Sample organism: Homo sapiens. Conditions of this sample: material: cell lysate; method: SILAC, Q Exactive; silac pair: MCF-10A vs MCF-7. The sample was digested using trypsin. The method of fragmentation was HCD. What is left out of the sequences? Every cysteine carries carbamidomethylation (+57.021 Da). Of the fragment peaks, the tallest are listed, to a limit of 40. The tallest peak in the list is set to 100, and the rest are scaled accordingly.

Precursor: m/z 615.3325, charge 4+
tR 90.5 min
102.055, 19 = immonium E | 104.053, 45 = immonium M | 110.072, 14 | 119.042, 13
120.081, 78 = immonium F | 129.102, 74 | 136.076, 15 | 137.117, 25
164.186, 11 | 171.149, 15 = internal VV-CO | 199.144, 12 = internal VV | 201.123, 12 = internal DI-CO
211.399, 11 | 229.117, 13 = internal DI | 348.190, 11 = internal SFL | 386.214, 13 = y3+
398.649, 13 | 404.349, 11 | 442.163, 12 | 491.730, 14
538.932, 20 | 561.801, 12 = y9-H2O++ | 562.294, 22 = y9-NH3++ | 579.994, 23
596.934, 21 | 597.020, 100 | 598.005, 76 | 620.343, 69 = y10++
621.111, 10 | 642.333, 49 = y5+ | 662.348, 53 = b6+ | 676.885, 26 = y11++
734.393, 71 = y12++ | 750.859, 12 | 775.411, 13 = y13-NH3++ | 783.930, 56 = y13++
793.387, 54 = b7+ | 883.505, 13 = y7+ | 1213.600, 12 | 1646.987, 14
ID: DKSFLAMVVDIVQELKQQNPR
Certainty: highly likely
Formula: C108H180N30O33S
Theoretical neutral mass: 2457.3050 Da
Mass error: -1.7 ppm
Matched intensity: 57%
Bonds covered: 9 of 20
From protein: Pyridoxal kinase (PDXK, O00764)